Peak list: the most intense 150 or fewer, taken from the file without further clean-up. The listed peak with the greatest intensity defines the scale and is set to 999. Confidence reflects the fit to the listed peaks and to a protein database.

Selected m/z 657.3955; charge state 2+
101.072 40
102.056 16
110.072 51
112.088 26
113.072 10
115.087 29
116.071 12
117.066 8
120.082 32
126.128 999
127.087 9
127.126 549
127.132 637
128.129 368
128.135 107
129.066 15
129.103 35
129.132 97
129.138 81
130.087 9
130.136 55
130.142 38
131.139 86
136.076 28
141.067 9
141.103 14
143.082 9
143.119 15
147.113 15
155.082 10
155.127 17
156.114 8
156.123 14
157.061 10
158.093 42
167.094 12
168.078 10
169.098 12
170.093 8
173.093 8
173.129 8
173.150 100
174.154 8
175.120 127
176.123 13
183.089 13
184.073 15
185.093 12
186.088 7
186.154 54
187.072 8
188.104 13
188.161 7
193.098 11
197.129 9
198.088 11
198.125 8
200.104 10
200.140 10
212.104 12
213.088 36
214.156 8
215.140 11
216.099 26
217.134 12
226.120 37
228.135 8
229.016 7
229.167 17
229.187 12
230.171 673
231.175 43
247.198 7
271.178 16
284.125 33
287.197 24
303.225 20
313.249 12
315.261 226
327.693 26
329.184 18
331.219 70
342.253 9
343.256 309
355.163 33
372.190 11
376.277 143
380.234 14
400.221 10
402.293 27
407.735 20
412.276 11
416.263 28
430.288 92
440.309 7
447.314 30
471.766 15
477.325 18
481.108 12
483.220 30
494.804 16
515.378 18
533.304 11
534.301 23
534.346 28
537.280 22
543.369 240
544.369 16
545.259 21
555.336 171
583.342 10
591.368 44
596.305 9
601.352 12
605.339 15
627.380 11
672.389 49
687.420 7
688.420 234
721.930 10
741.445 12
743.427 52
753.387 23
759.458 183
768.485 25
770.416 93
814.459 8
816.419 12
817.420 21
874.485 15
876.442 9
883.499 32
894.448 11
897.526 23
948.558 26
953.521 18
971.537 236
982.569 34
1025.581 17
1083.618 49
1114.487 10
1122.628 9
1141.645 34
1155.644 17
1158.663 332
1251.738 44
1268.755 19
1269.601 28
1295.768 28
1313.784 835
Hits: {"(tmt)-LPDAPGGTK(tmt)": "almost certain, 99%"}
Modified residues: a TMT 6/10/11-plex tag on the N-terminus and a TMT 6/10/11-plex tag on K9
Precursor mass error: +0.6 ppm
Explained intensity: 68%
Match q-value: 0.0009
Protein: 3-methylmercaptopropionyl-CoA dehydrogenase (acaD, Q0KEG1)
Protein positions: 218-226
Species: Cupriavidus necator
Precursor neutral mass: 1312.776 Da
Order not fixed by the main ion series: none
Fragment assignments:
126.128 → reporter
127.126 → reporter
127.132 → reporter
128.129 → reporter
128.135 → reporter
129.132 → reporter
129.138 → reporter
130.136 → reporter
130.142 → reporter
131.139 → reporter
198.088 → internal GGT-H2O
212.104 → internal PGG
216.099 → internal GGT
226.120 → internal APG
230.171 → intact tag
231.175 → intact tag+i
284.125 → internal PDA
315.261 → a1
343.256 → b1
376.277 → y1
380.234 → y6²⁺
440.309 → b2
477.325 → y2
534.346 → y3
555.336 → b3
591.368 → y4
688.420 → y5
741.445 → y6-H2O
759.458 → y6
874.485 → y7
953.521 → y8-H2O
971.537 → y8
1313.784 → precursor

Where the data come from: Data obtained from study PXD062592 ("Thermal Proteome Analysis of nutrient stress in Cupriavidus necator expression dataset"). The specimen is from Cupriavidus necator H16. Recorded for this sample: strain: H16; material: cells. The digest was prepared with trypsin. Acquisition was done on Q Exactive. The software merged each recognised isotope cluster into one peak at charge 1.